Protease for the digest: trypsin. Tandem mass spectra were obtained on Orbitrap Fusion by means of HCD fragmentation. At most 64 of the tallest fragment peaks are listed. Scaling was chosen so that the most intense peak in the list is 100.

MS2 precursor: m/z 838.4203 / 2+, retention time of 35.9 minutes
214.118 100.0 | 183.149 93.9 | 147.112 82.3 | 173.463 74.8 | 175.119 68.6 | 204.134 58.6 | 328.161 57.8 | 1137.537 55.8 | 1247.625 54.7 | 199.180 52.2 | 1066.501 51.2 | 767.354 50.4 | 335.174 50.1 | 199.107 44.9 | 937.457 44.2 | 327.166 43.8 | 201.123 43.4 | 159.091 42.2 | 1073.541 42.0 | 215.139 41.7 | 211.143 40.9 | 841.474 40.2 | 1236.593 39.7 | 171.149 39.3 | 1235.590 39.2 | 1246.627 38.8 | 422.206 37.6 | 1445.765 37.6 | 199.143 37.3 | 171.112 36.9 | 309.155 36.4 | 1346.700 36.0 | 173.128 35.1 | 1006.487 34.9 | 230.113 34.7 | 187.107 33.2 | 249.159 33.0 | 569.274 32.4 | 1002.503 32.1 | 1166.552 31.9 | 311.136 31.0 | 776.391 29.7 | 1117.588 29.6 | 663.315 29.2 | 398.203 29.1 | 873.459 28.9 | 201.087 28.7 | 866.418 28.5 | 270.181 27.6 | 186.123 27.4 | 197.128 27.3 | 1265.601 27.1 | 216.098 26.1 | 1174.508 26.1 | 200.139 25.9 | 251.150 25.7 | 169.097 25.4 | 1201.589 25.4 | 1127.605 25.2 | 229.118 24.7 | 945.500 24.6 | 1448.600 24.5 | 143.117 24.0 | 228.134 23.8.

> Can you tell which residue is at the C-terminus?
Lysine, written K.

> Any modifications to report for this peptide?
None.

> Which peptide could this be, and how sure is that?
VNNLTQTELAEQMGK - near certain, 99%

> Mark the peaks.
{"b2": 214.118, "y1": 147.112, "y2": 204.134, "b3": 328.161, "y3": 335.174, "y11 iso1": 1236.593, "y11": 1235.590, "y9": 1006.487, "y2-NH3": 187.107, "b3-NH3": 311.136, "y7": 776.391, "y6": 663.315, "a2": 186.123}

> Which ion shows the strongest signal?
The peak at m/z 214.118 is the ion b2, which here means the first 2 residues (VN), charge 1+.